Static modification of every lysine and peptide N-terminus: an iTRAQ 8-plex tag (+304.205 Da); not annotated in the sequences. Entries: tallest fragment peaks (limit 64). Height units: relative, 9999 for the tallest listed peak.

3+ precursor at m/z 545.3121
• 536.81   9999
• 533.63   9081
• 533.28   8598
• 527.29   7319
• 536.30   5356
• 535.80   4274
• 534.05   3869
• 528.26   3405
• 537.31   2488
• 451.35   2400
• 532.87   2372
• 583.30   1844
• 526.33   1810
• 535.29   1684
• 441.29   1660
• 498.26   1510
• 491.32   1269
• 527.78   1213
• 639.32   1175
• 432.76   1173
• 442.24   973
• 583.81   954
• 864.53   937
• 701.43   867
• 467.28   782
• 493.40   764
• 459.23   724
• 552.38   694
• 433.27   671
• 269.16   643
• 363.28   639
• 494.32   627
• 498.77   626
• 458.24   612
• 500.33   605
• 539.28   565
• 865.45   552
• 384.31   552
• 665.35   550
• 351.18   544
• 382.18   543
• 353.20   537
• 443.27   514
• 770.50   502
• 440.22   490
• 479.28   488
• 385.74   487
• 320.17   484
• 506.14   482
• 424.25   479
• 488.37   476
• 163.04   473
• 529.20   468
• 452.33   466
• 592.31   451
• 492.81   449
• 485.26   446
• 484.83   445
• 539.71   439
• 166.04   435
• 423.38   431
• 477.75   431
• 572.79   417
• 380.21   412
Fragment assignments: y4++ 385.74; b4++ 432.76; y1 451.35; y1 isotope 452.33; y5++ 467.28; b1 491.32; b5++ 498.26; b6-H2O++ 532.87; y2 552.38; b7-H2O++ 583.30; b7++ 592.31; y3 639.32; b3 701.43; y4 770.50; b4 864.53; b4 isotope 865.45
Proposed peptides:
1) WPLYMSTK, high, 90%
Intensity explained: 18%; Bond coverage: 6 of 7; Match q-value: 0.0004; Protein match: Isocitrate dehydrogenase [NADP], mitochondrial (IDH2, P48735); Residues: 244-251; Protein's organism: Homo sapiens; Precursor neutral mass: 1632.914 Da

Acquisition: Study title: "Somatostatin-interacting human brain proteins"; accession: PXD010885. The sample was taken from Homo sapiens. Conditions of this sample: material: brain frontal lobe extract; clinical group: non-dementia postmortem; extract: streptavidin affinity capture eluate with biotinylated somatostatin peptide baits; mixed baits: SST28, SST14, SST14Δ7–10 control. Protein digestion was performed with trypsin. How were the spectra acquired? On Orbitrap Fusion ETD, using CID. Expect fragment mass errors of up to 0.5 m/z.